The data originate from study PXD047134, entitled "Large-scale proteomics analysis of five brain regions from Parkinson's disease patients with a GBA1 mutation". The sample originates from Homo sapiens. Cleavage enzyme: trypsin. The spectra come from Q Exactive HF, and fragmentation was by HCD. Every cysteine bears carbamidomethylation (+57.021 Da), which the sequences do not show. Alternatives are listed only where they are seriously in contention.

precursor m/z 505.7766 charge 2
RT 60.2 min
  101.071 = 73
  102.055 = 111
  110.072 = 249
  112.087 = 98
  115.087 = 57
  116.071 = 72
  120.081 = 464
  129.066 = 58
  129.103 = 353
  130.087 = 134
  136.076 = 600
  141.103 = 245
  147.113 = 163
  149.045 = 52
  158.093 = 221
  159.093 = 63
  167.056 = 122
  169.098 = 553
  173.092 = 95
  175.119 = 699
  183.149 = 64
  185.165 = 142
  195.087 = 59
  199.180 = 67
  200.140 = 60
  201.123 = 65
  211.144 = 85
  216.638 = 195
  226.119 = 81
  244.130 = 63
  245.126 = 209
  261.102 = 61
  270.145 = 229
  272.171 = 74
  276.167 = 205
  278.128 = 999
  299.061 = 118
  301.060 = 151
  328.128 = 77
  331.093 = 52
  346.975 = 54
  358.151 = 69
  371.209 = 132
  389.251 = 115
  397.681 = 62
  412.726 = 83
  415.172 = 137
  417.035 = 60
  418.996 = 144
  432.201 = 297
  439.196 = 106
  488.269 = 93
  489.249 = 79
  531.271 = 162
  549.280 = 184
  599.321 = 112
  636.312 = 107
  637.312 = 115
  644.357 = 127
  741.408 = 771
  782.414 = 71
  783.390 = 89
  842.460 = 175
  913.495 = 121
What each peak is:
175.12  y1
432.20  y3
531.27  y4
644.36  y5
741.41  y6
371.21  y6^2
842.46  y7
913.50  y8
169.10  b2
270.15  b3
158.09  y1-NH3
415.17  y3-NH3
412.73  y7-H2O^2
141.10  a2
112.09  imm R-NH3
Call: PATPLVPCR
ID confidence: 99%
Error: +0.8 ppm | Intensity explained: 37% | Cleavages seen: 7 of 8 | From protein: SH3-containing GRB2-like protein 3-interacting protein 1 (SGIP1, Q9BQI5) | Location: 446-454 | Protein's organism: Homo sapiens | Residues whose order the peaks leave open: P7-C8